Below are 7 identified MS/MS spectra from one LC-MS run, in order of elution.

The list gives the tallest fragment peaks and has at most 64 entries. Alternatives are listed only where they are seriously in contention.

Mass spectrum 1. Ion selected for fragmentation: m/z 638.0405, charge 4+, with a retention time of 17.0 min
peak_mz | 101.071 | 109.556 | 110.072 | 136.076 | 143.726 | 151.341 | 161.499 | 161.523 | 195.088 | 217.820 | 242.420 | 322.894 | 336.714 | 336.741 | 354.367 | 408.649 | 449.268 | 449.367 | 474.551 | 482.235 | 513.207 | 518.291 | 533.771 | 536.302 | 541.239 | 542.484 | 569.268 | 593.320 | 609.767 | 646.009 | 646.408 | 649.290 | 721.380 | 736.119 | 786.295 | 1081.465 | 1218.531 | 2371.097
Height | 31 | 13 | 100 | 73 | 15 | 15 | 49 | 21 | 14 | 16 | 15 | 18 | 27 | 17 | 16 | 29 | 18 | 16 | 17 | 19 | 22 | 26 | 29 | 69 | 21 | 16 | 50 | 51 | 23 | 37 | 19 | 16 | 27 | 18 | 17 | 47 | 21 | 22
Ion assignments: 482.235: y4; 569.268: y5; 1081.465: y11; 541.239: y11²⁺; 1218.531: y12; 609.767: y12²⁺; 449.268: b2; 536.302: b3; 593.320: b4; 721.380: b5; 518.291: b3-H2O; 195.088: int. HG; 101.071: imm Q; 110.072: imm H; 136.076: imm Y
Candidate: [TMTpro]-SGSGQSSGYSQHGSGSSHSSGYR picked at isotope +1
Estimated confidence: 0.90

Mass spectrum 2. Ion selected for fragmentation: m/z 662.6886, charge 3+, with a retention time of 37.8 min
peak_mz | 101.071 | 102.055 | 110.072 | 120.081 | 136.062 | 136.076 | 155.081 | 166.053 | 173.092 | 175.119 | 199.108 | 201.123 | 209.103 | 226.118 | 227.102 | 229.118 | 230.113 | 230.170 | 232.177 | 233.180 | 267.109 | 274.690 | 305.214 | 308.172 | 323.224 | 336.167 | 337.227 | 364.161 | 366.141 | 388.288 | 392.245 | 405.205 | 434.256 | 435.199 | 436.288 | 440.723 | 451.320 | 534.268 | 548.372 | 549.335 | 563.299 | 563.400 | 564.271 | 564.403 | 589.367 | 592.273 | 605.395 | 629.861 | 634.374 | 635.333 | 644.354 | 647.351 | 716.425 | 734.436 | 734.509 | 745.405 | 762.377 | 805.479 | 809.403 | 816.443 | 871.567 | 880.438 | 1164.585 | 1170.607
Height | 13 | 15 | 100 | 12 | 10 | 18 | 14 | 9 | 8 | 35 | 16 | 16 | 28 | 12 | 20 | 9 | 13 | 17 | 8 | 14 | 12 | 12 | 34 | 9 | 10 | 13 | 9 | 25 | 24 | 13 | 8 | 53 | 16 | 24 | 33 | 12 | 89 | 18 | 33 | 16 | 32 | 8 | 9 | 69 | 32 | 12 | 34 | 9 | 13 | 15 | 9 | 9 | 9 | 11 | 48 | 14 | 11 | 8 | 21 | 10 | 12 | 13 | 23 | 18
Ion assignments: 451.320: y1; 548.372: y2; 274.690: y2²⁺; 605.395: y3; 734.436: y4; 805.479: y5; 434.256: b1; 563.299: b2; 809.403: b4; 880.438: b5; 716.425: y4-H2O; 644.354: b3-H2O; 745.405: b4-CH4SO; 816.443: b5-CH4SO; 634.374: a3; 101.071: imm Q; 102.055: imm E; 305.214: tag ion
Candidate: [TMTpro]-EEVM[Oxidation]AATQAEGPK[TMTpro] picked at isotope +1
Estimated confidence: 0.99

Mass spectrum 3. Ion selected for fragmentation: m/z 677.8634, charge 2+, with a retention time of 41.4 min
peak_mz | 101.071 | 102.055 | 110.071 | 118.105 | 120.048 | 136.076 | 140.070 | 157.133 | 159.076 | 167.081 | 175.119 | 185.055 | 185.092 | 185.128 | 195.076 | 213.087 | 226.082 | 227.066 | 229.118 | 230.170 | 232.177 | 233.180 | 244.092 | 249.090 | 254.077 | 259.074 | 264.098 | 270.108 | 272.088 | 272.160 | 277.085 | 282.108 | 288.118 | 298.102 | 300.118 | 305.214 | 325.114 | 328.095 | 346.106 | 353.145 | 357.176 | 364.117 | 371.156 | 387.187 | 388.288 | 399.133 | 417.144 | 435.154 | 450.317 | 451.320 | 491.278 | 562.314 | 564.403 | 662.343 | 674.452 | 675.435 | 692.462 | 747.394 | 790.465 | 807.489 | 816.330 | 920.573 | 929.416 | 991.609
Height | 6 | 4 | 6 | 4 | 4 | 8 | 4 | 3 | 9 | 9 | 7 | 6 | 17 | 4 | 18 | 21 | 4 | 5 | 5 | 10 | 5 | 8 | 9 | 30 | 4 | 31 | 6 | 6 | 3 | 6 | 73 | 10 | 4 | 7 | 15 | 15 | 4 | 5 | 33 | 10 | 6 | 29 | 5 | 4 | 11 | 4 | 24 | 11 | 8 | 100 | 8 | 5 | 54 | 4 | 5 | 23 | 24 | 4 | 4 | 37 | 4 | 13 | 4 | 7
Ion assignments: 451.320: y1; 564.403: y2; 692.462: y3; 807.489: y4; 920.573: y5; 991.609: y6; 277.085: b2; 364.117: b3; 435.154: b4; 674.452: y3-H2O; 675.435: y3-NH3; 790.465: y4-NH3; 213.087: b2-CH4SO; 259.074: b2-H2O; 300.118: b3-CH4SO; 346.106: b3-H2O; 371.156: b4-CH4SO; 417.144: b4-H2O; 120.048: a1; 249.090: a2; 157.133: int. AL-CO; 159.076: int. SA; 185.128: int. AL; 229.118: int. LD; 244.092: int. DQ; 270.108: int. ESA-H2O; 272.160: int. SAL; 288.118: int. ESA; 357.176: int. LDQ; 387.187: int. SALD; 101.071: imm Q; 102.055: imm E; 305.214: tag ion
Candidate: M[Oxidation]ESALDQLK[TMTpro]
Estimated confidence: 0.99

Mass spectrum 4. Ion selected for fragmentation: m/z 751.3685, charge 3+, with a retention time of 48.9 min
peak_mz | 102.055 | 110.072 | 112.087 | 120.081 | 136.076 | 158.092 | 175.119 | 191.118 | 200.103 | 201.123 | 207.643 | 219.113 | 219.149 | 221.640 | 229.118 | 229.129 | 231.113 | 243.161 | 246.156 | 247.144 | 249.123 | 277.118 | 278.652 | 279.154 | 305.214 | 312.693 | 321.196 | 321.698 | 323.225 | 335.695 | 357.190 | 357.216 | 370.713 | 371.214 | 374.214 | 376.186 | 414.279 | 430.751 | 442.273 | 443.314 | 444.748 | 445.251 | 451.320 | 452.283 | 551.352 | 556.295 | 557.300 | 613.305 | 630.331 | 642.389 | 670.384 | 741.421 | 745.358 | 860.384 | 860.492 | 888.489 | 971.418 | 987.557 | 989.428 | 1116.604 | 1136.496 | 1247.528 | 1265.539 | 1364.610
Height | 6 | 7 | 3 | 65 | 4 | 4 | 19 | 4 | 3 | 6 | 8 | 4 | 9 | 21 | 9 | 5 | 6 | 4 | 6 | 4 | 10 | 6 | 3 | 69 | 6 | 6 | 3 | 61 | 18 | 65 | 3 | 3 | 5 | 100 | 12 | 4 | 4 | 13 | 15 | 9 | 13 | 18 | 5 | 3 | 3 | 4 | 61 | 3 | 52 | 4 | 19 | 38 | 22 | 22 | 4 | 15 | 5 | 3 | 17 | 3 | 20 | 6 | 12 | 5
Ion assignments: 175.119: y1; 246.156: y2; 374.214: y4; 445.251: y5; 630.331: y7; 745.358: y8; 860.384: y9; 989.428: y10; 1136.496: y11; 1265.539: y12; 1364.610: y13; 442.273: b1; 221.640: b1²⁺; 557.300: b2; 279.154: b2²⁺; 670.384: b3; 335.695: b3²⁺; 741.421: b4; 371.214: b4²⁺; 888.489: b5; 444.748: b5²⁺; 987.557: b6; 1116.604: b7; 158.092: y1-NH3; 229.129: y2-NH3; 357.190: y4-NH3; 613.305: y7-NH3; 971.418: y10-H2O; 1247.528: y12-H2O; 414.279: a1; 642.389: a3; 860.492: a5; 191.118: int. AF-CO; 200.103: int. QA; 201.123: int. DI-CO; 219.113: int. AF; 219.149: int. FV-CO; 229.118: int. DI; 247.144: int. FV; 249.123: int. EF-CO; 277.118: int. EF; 376.186: int. FVE; 102.055: imm E; 110.072: imm H; 112.087: imm R-NH3; 120.081: imm F; 305.214: tag ion
Candidate: [TMTpro]-HDIAFVEFEN[Deamidated]DGQAGAAR
Estimated confidence: 0.99

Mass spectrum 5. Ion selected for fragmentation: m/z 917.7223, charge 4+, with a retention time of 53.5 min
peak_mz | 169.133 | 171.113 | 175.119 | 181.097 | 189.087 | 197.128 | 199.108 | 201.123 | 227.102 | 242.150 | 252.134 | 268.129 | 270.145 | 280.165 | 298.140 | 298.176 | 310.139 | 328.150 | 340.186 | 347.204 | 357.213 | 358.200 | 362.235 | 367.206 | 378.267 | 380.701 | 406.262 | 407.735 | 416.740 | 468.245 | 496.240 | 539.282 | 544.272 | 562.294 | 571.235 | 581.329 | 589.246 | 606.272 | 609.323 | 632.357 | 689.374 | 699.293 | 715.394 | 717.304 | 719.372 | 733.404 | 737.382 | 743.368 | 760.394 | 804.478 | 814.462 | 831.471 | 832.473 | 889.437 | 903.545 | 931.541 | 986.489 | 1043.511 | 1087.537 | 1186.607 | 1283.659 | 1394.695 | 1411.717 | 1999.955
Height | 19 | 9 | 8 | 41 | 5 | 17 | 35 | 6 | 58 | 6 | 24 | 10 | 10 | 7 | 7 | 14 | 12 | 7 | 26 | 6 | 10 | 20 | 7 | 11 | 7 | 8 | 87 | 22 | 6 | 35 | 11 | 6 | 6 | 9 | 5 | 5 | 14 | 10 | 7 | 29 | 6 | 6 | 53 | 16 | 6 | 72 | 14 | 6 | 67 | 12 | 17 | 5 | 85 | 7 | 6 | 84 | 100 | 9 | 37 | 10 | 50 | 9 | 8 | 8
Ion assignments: 175.119: y1; 347.204: y3; 562.294: y5; 760.394: y7; 380.701: y7²⁺; 889.437: y8; 986.489: y9; 1087.537: y10; 544.272: y10²⁺; 1186.607: y11; 1283.659: y12; 1411.717: y13; 1999.955: y19; 406.262: b1; 632.357: b3; 733.404: b4; 832.473: b5; 931.541: b6; 743.368: y7-NH3; 1394.695: y13-NH3; 715.394: b4-H2O; 814.462: b5-H2O; 378.267: a1; 804.478: a5; 903.545: a6; 169.133: int. VP-CO; 171.113: int. PT-CO; 181.097: int. PT-H2O; 189.087: int. ST; 197.128: int. VP; 199.108: int. PT; 201.123: int. TV; 227.102: int. PE; 242.150: int. LQ; 252.134: int. PTA-H2O; 270.145: int. PTA; 280.165: int. VPT-H2O; 298.140: int. APE; 298.176: int. VPT; 310.139: int. PET-H2O; 328.150: int. PET; 340.186: int. PEL; 468.245: int. PELQ; 496.240: int. PTAPE; 589.246: int. PSTSTD; 609.323: int. PTAPEL
Candidate: [TMTpro]-TPETVVPTAPELQPSTSTDQPVTPEPTSQATR picked at isotope +1
Estimated confidence: 0.99

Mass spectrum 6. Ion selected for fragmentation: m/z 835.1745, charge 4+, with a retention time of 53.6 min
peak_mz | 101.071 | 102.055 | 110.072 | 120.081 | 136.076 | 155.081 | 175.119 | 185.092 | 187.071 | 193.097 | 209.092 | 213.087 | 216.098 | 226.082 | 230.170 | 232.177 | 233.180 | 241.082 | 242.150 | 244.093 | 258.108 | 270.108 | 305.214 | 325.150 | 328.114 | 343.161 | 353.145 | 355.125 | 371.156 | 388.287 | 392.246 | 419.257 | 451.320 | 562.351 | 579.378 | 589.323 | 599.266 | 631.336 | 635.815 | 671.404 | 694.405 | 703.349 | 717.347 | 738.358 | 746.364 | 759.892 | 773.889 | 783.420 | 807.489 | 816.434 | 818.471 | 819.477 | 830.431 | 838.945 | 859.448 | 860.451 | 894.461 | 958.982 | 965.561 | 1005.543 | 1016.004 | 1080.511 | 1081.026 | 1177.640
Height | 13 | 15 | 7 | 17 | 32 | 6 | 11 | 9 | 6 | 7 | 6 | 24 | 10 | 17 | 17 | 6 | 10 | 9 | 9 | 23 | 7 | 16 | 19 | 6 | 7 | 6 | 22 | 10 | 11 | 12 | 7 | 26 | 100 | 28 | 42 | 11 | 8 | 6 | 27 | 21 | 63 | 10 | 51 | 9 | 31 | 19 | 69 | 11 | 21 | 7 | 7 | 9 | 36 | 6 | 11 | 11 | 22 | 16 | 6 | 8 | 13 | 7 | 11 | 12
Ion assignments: 451.320: y1; 579.378: y2; 694.405: y3; 807.489: y4; 965.561: y6; 1177.640: y8; 589.323: y8²⁺; 392.246: b1; 783.420: b4; 635.815: b8²⁺; 717.347: b9²⁺; 773.889: b10²⁺; 830.431: b11²⁺; 894.461: b12²⁺; 958.982: b13²⁺; 1016.004: b14²⁺; 562.351: y2-NH3; 185.092: int. PD-CO; 213.087: int. PD; 216.098: int. EN-CO; 226.082: int. EN-H2O; 242.150: int. LQ; 244.093: int. EN; 258.108: int. QE; 270.108: int. PDG; 371.156: int. PDGT; 599.266: int. PDGTLD; 101.071: imm Q; 102.055: imm E; 136.076: imm Y; 305.214: tag ion
Candidate: [TMTpro]-SYIDRDSEYLLQENEPDGTLDQK[TMTpro] picked at isotope +1
Estimated confidence: 0.99

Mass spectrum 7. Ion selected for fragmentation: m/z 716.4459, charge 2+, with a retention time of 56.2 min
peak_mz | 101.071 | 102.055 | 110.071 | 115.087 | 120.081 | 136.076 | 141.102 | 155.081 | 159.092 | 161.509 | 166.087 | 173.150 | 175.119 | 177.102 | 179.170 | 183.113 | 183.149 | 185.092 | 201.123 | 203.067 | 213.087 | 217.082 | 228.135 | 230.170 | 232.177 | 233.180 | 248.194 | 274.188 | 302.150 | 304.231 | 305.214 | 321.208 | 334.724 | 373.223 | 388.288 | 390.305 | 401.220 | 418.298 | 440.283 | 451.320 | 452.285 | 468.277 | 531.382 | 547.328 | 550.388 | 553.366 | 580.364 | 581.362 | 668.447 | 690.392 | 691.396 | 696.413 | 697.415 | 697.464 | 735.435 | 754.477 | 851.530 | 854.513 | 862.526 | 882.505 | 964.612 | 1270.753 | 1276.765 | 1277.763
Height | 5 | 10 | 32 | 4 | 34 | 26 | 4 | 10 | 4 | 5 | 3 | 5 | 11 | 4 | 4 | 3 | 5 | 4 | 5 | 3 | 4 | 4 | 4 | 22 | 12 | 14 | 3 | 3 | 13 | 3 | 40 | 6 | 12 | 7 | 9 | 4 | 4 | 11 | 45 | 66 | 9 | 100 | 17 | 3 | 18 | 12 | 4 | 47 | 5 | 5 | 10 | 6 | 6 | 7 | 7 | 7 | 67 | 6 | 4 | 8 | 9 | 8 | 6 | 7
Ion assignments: 451.320: y1; 550.388: y2; 754.477: y4; 851.530: y5; 964.612: y6; 468.277: b1; 581.362: b2; 735.435: b4; 882.505: b5; 440.283: a1; 553.366: a2; 854.513: a5; 155.081: int. PG; 302.150: int. PGF; 401.220: int. PGFV; 120.081: imm F; 136.076: imm Y; 305.214: tag ion
Candidate: [TMTpro]-YLPGFVK[TMTpro]
Estimated confidence: 0.99

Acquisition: Sample source (organism): Homo sapiens. Experimental condition: strain: HEK293; material: cells; fraction: 2. Digestion enzyme: trypsin. Which instrument and fragmentation? Q Exactive and HCD.